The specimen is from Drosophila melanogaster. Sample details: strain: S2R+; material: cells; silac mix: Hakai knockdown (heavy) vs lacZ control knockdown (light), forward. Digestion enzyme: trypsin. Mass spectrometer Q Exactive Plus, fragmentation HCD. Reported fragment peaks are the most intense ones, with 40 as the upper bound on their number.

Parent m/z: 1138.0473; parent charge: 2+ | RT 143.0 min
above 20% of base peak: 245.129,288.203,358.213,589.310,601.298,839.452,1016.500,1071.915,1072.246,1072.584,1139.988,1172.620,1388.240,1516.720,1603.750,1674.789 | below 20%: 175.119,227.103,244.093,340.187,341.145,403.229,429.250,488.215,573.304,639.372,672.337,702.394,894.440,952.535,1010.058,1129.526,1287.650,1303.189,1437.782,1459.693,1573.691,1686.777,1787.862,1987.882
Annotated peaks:
  175.12 y1
  227.10 int. EP
  244.09 b2
  245.13 int. PF
  288.20 y2
  341.15 b3
  358.21 int. PFI
  403.23 y3
  429.25 int. PFIA
  488.22 b4
  573.30 a5
  589.31 y4
  601.30 b5
  672.34 b6
  702.39 y5
  839.45 y6
  894.44 y16++
  952.54 y7
  1016.50 y18++
  1129.53 precursor-NH3++
  1172.62 y9
  1287.65 y10
  1459.69 y12
  1516.72 y13
  1573.69 b15
  1603.75 y14
  1674.79 y15
  1686.78 b16
  1787.86 y16
  1987.88 b18
Candidates:
#1 NEPFIASGGDDGYLHIWDLR	confident
Mods: none; Error: +4.2 ppm; Cleavages seen: 16 of 19; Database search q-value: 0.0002; Taxon: Drosophila melanogaster; Order not shown by the fragments: N1-E2, G9-D10, G12-Y13